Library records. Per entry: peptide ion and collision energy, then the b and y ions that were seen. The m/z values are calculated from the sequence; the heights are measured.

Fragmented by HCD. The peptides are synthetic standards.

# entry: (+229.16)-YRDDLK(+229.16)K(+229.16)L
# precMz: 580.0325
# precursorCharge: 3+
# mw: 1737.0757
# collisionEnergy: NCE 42
m/z, Relative, Ion
480.355, 100, y4^2
779.389, 91, b4
390.198, 52, b4^2
537.868, 51, y5^2
664.362, 40, b3
489.360, 31, y2
549.335, 22, b2
393.234, 21, b1
595.381, 19, y6^2
332.684, 16, b3^2
423.812, 15, y3^2
959.702, 15, y4
892.473, 12, b5
625.369, 9, b6^2
846.618, 6, y3
1074.729, 6, y5
END

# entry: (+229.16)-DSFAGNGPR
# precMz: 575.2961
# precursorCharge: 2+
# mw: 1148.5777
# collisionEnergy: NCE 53
m/z, Relative, Ion
345.197, 100, b1
432.229, 100, b2
175.119, 69, y1
579.298, 69, b3
272.172, 32, y2
650.335, 32, b4
707.356, 27, b5
329.193, 23, y3
805.395, 19, y8
500.258, 12, y5
571.295, 8, y6
443.236, 6, y4
718.363, 5, y7
821.399, 5, b6
END

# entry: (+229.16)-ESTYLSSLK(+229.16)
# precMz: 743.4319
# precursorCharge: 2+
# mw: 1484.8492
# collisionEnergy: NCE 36
m/z, Relative, Ion
663.424, 100, y4
376.276, 93, y1
710.356, 87, b4
359.213, 81, b1
823.440, 71, b5
547.292, 59, b3
776.508, 55, y5
1127.651, 53, y8
576.392, 47, y3
939.571, 41, y6
910.472, 40, b6
446.245, 36, b2
997.504, 32, b7
489.360, 30, y2
1040.619, 25, y7
1110.588, 22, b8
END

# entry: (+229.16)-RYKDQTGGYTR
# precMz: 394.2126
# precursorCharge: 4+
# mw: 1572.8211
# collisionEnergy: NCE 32
m/z, Relative, Ion
396.732, 100, b4^2
553.273, 52, y5
496.251, 32, y4
276.167, 30, y2
460.761, 26, b5^2
175.119, 24, y1
439.230, 18, y3
339.218, 17, b3^2
654.321, 6, y6
568.307, 4, b8^2
539.796, 3, b7^2
220.119, 2, y3^2
511.285, 2, b6^2
END

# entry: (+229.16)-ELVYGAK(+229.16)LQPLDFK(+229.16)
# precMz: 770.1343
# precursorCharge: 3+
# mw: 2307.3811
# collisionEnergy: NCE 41
m/z, Relative, Ion
523.344, 100, y2
359.213, 83, b1
472.297, 73, b2
848.508, 66, y5
571.365, 58, b3
610.376, 51, b7^2
376.276, 39, y1
730.948, 37, b9^2
666.918, 28, b8^2
638.371, 25, y3
734.429, 21, b4
791.450, 18, b5
862.487, 15, b6
893.529, 11, b12^2
751.455, 9, y4
787.987, 7, y10^2
1089.651, 7, y7
869.519, 6, y11^2
779.474, 4, b10^2
919.053, 4, y12^2
975.595, 4, y13^2
976.567, 4, y6
759.476, 3, y9^2
836.016, 3, b11^2
1219.745, 3, b7
723.958, 2, y8^2
424.758, 1, y5^2
1332.829, 1, b8
END